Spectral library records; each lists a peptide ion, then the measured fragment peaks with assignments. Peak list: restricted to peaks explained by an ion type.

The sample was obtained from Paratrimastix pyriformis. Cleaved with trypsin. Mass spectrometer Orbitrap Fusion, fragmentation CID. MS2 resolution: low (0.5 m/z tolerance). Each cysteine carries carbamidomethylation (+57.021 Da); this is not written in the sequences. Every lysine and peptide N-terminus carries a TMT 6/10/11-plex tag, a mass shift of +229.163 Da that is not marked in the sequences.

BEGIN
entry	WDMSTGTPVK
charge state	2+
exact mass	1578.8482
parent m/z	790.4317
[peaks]
mz 376.29 intens 395 y1
mz 377.16 intens 96 y1 M+1
mz 416.33 intens 166 b1 or y6^2+
mz 531.26 intens 993 b2
mz 572.44 intens 793 y3
mz 662.29 intens 178 b3
mz 673.34 intens 117 y4
mz 730.34 intens 221 y5
mz 749.38 intens 254 b4
mz 781.40 intens 1000 precursor-H2O^2+
mz 907.34 intens 157 b6
mz 918.53 intens 272 y7
mz 1008.48 intens 603 b7
mz 1049.59 intens 681 y8
mz 1164.68 intens 214 y9
mz 1204.69 intens 199 b9
END
P(correct): 0.99

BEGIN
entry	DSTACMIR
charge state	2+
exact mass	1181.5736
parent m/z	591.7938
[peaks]
mz 175.14 intens 148 y1
mz 271.29 intens 92 y2-NH3
mz 288.29 intens 43 y2
mz 345.27 intens 469 b1
mz 404.31 intens 63 a2
mz 419.23 intens 73 y3
mz 432.22 intens 109 b2
mz 515.27 intens 52 b3-H2O
mz 533.24 intens 158 b3
mz 579.27 intens 78 y4
mz 582.91 intens 576 precursor-H2O^2+
mz 586.25 intens 25 b4-H2O
mz 604.40 intens 249 b4
mz 650.26 intens 134 y5
mz 733.43 intens 28 y6-H2O
mz 746.26 intens 25 b5-H2O
mz 751.37 intens 178 y6
mz 764.41 intens 797 b5
mz 838.47 intens 838 y7
mz 867.39 intens 98 a6
mz 877.46 intens 38 b6-H2O
mz 895.36 intens 1000 b6
mz 980.52 intens 86 a7
mz 1008.57 intens 578 b7
END
P(correct): 0.99

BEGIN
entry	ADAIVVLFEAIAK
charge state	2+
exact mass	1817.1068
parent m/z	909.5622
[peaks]
mz 376.31 intens 183 y1
mz 416.41 intens 202 b2
mz 447.35 intens 523 y2
mz 487.07 intens 381 b3
mz 600.38 intens 334 b4
mz 681.30 intens 188 b5-H2O
mz 699.40 intens 619 b5
mz 760.62 intens 294 y5
mz 798.42 intens 1000 b6
mz 1058.72 intens 359 b8
mz 1119.70 intens 176 y8
mz 1187.85 intens 334 b9
mz 1219.01 intens 484 y9
mz 1258.93 intens 210 b10
mz 1332.02 intens 243 y10
mz 1403.14 intens 231 y11
END
P(correct): 0.99

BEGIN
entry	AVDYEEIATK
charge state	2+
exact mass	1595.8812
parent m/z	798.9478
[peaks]
mz 273.25 intens 60 a1
mz 301.23 intens 163 b1
mz 372.25 intens 36 a2
mz 376.33 intens 161 y1
mz 400.38 intens 121 b2
mz 477.37 intens 229 y2
mz 478.32 intens 28 y2 M+1
mz 515.36 intens 965 b3
mz 516.28 intens 62 b3 M+1
mz 548.31 intens 327 y3
mz 661.46 intens 216 y4
mz 662.54 intens 28 y4 M+1
mz 678.25 intens 111 b4
mz 790.12 intens 594 precursor-H2O^2+
mz 919.54 intens 92 y6
mz 936.64 intens 348 b6
mz 1049.66 intens 257 b7
mz 1082.70 intens 1000 y7
mz 1120.68 intens 208 b8
mz 1180.62 intens 31 y8-NH3
mz 1197.73 intens 322 y8
mz 1221.74 intens 102 b9
mz 1296.91 intens 188 y9
END
P(correct): 0.99